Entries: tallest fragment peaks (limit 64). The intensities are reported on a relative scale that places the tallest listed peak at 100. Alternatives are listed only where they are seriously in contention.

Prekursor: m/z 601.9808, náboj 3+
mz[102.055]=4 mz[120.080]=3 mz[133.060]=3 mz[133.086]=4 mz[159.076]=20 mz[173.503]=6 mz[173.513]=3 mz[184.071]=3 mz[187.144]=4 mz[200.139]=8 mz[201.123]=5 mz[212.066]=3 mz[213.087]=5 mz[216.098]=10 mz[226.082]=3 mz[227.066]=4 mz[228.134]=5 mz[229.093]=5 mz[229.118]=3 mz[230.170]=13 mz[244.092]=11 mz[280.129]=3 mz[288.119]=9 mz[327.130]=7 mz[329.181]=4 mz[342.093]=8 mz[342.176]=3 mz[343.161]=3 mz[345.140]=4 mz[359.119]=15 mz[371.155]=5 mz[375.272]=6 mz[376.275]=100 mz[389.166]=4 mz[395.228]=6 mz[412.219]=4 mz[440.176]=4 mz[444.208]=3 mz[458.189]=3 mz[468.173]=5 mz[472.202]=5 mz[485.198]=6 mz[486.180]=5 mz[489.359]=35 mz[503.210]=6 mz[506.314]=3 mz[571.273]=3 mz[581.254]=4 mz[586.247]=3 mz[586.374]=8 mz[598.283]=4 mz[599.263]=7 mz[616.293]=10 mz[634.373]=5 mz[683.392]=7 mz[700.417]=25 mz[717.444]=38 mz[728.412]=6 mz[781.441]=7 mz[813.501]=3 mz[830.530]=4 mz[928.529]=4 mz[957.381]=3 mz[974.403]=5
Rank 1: SAETNIDQDINNLK(+229.16) (near certain, 99%)
Molecular formula: C72[13C]4H127N20[15N]O29
Precursor mass error: -0.4 ppm
Share of listed intensity explained: 78%
Cleavages seen: 9 of 13
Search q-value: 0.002
Protein: Dystonin (DST, Q03001)
Location: 6560-6573
Organism: Homo sapiens
Precursor neutral mass: 1802.921 Da
Peak annotations:
376.28	y1+
489.36	y2+
717.44	y4+
830.53	y5+
159.08	b2+
288.12	b3+
389.17	b4+
503.21	b5+
616.29	b6+
974.40	b9+
586.37	y3-NH3+
700.42	y4-NH3+
813.50	y5-NH3+
928.53	y6-NH3+
371.16	b4-H2O+
485.20	b5-H2O+
486.18	b5-NH3+
598.28	b6-H2O+
599.26	b6-NH3+
957.38	b9-NH3+
200.14	int(NI-CO)
201.12	int(ID-CO)
216.10	int(TN)
228.13	int(NI)
229.09	int(NN)
229.12	int(ID)
244.09	int(DQ)
327.13	int(ETN-H2O)
329.18	int(TNI)
342.18	int(INN)
343.16	int(NID)
345.14	int(ETN)
359.12	int(DQD)
444.21	int(TNID)
472.20	int(IDQD)
102.06	imm E
230.17	tag ion

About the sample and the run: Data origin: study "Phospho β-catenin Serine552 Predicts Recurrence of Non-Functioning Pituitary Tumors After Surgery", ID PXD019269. organism=Homo sapiens. Cleaved with trypsin. Acquired on LTQ Orbitrap with HCD.